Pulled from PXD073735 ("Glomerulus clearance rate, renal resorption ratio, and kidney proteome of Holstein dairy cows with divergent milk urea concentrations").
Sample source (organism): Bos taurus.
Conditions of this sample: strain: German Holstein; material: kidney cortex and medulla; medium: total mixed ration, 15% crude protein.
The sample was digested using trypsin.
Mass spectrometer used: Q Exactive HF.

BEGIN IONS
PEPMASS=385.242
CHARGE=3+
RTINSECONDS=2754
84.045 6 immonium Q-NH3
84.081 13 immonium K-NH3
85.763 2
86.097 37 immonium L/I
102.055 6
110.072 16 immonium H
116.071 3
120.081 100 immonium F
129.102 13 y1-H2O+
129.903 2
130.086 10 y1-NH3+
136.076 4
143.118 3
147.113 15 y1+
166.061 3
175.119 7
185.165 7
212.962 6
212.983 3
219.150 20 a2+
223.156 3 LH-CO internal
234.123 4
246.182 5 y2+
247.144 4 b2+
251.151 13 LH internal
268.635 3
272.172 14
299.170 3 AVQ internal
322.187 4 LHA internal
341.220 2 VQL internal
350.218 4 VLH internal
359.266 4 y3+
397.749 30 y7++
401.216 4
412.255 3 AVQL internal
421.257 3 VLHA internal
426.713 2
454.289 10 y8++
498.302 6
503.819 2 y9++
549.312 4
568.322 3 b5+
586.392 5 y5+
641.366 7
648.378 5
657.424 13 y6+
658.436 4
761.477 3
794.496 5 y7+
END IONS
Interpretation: FVLHAVQLVK
How sure: confident
Also possible: none in contention
Mods: none
Formula: C56H92N14O12
Bond coverage: 8 of 9
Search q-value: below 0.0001
Organism: Bos taurus
Observed mass: 1152.704 Da
Order taken from the database: V6-Q7